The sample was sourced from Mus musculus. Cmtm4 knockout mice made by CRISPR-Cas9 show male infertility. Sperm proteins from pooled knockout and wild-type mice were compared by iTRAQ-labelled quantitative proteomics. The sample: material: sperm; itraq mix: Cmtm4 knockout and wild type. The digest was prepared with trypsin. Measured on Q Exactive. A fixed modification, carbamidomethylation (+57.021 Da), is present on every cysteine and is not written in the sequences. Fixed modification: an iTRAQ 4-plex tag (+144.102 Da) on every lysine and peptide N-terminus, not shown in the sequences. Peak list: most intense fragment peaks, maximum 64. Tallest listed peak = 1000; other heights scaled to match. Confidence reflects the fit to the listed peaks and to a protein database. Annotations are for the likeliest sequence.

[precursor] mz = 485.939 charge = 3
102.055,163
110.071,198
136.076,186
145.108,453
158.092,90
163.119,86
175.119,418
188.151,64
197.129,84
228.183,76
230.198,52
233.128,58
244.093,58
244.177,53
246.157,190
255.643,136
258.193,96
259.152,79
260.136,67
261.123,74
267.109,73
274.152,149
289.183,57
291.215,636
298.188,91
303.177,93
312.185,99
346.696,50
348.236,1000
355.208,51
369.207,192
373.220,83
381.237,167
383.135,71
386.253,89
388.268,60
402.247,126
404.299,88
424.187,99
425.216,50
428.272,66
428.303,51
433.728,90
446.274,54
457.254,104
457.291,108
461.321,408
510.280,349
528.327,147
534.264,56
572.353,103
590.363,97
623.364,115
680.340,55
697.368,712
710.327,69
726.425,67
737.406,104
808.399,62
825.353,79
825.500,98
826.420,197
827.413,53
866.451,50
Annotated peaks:
102.055 → imm. E
110.071 → imm. H
145.108 → intact tag
244.093 → internal-NE
244.177 → b1+
255.643 → b3++
267.109 → internal-HE
291.215 → y1+
303.177 → b4-H2O++
312.185 → b4++
348.236 → y2+
369.207 → b5++
381.237 → b2+
425.216 → b6-NH3++
433.728 → b6++
461.321 → y3+
510.280 → b3+
572.353 → y4-H2O+
590.363 → y4+
623.364 → b4+
737.406 → b5+
866.451 → b6+
Proposed sequence: VHELNEEIGK
Estimated probability: 0.99
Not ruled out: none found
Elemental formula: C58[13C]6H106N16[15N]2O20 | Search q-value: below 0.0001 | Residues whose order the peaks leave open: none